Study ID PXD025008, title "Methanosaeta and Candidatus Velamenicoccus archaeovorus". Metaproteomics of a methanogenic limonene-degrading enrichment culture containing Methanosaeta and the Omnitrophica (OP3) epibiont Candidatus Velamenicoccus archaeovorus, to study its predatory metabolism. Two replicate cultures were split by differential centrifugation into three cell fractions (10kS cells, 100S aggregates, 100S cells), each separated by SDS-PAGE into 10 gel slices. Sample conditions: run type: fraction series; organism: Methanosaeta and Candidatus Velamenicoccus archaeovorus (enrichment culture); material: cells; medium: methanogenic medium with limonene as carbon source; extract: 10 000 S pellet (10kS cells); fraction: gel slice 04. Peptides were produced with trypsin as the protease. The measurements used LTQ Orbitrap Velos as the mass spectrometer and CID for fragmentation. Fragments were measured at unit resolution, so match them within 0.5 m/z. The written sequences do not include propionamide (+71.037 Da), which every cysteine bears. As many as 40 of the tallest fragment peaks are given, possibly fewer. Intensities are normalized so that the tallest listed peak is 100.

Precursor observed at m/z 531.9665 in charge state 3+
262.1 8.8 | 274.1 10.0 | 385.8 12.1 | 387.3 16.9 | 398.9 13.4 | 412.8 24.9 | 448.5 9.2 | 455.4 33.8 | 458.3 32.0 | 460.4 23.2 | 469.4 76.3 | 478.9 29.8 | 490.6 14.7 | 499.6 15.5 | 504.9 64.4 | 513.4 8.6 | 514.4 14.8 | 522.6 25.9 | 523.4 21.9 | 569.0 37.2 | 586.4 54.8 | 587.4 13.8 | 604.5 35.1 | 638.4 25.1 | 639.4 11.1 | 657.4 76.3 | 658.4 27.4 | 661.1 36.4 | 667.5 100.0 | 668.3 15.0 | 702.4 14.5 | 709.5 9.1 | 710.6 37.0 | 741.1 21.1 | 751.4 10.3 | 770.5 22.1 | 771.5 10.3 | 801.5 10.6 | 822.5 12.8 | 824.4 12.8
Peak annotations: y2 +VR 274.1; y3 +L 387.3; y4 +A 458.3; y5 +Q 586.4; y6 +A 657.4; y7 +L 770.5; y7^2+ 385.8; y8^2+ +W 478.9; b6 638.4; b7 +W 824.4; b7^2+ 412.8; b8^2+ +L 469.4; b9^2+ +A 504.9; b10^2+ +Q 569.0; b11^2+ +A 604.5; b12^2+ +L 661.1; b13^2+ +V 710.6; b8-H2O^2+ 460.4; y5 M+1 587.4; y6 M+1 658.4; y7 M+1 771.5
Top hit: HKGESVWLAQALVR
Chance of being right: 99%
Other contenders: nothing close
Molecular formula: C72H116N22O19
Theoretical neutral mass: 1592.8787 Da
Matched intensity: 65%
Bonds covered: 8 of 13
Neutral mass: 1592.878 Da
Residues whose order the peaks leave open: H1-V6